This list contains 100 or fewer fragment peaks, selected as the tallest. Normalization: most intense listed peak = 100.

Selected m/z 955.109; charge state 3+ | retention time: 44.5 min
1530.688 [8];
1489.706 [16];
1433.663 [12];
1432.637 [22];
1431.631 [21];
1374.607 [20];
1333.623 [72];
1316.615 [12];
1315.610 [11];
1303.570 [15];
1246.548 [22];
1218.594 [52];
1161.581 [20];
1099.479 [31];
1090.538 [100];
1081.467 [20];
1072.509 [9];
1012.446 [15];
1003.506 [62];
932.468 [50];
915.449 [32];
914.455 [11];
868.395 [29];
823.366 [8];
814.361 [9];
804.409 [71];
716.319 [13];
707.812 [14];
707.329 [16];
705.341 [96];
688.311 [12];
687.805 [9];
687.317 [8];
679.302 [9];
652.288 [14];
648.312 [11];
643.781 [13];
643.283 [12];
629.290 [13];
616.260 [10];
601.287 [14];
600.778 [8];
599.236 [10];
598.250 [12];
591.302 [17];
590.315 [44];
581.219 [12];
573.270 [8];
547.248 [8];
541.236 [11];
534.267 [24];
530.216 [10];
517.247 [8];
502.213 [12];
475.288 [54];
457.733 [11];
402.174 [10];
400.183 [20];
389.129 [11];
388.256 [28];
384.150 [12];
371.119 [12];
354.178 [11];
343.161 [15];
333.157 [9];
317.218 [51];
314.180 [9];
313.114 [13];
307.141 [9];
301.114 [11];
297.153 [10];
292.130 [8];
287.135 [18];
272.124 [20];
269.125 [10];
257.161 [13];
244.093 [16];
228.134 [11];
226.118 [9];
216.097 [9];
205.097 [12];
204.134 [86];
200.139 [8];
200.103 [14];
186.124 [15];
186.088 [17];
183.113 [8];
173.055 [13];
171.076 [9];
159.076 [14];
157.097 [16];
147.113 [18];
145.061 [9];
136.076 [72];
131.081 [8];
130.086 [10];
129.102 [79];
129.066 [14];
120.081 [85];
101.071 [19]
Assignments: y1 +K 147.113; y2 +G 204.134; y3 +L 317.218; y4 +A 388.256; y5 +S 475.288; y6 +D 590.315; y8 +VD 804.409; y9 +Q 932.468; y10 +A 1003.506; y11 +S 1090.538; y12 +A 1161.581; y13 +G 1218.594; y14 +D 1333.623; y16 +GV 1489.706; b3 +KNA 314.180; b5 +GY 534.267; b7 +GG 648.312; b9 +GY 868.395; b11 +SG 1012.446; b12 +S 1099.479; b13 +F 1246.548; b14 +G 1303.570; b14²⁺ 652.288; b15 +A 1374.607; b15²⁺ 687.805; b16 +G 1431.631; b16²⁺ 716.319; b17 +V 1530.688; b18²⁺ +D 823.366; y1-H2O 129.102; y1-NH3 130.086; y2-H2O 186.124; y9-H2O 914.455; y9-NH3 915.449; y9-H2O²⁺ 457.733; y13-NH3²⁺ 601.287; y14-H2O 1315.610; b2-NH3 226.118; b3-NH3 297.153; b4-NH3 354.178; b8-H2O 687.317; b8-NH3 688.311; b12-H2O 1081.467; b12-H2O²⁺ 541.236; b14-H2O²⁺ 643.283; b14-NH3²⁺ 643.781; b18-H2O²⁺ 814.361; int(AG) 129.066; int(AS-CO) 131.081; int(SG) 145.061; int(GV) 157.097; int(AS) 159.076; int(DG) 173.055; int(NA) 186.088; int(AQ) 200.103; int(QV-CO) 200.139; int(FG) 205.097; int(GAS) 216.097; int(QV) 228.134; int(DGA) 244.093; int(SAQ-H2O) 269.125; int(GVD) 272.124; int(SAQ) 287.135; int(AGY) 292.130; int(FGAG) 333.157; int(QVD) 343.161; int(DDSA) 389.129; imm Q 101.071; imm F 120.081; imm Y 136.076; y14-H2O iso1 1316.615; b16 iso1 1432.637
Peptide candidates: {"KNAGYGGGYSGSFGAGVDGASAQVDDSALGK": 0.99}
Mods: none
Formula: C121H183N35O46
Calculated mass: 2862.3056 Da
Matched intensity: 81%
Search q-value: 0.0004
Protein match: Fondue, isoform B (fon, Q9VIX7)
Taxon: Drosophila melanogaster
Order not shown by the fragments: K1-A3, G4-Y5, G8-Y9, S10-G11, V24-D25

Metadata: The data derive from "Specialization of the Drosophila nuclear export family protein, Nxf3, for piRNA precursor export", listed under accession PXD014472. The specimen is from Drosophila melanogaster. Ovaries from about 100 w1118 flies lysed in RIPA buffer, Nxf3 immunoprecipitated with an antibody on protein A/G magnetic beads, trypsin-digested on beads, analysed on a Q Exactive HF and searched with SequestHT in Proteome Discoverer 2.2. Sample conditions: strain: w1118; material: ovary; genotype: wild type (control); time: 3-5 days old; treatment: Nxf3 immunoprecipitation; extract: anti-Nxf3 immunoprecipitate, on-bead trypsin digest. The digestion used trypsin. Instrument and fragmentation method: Q Exactive HF, HCD.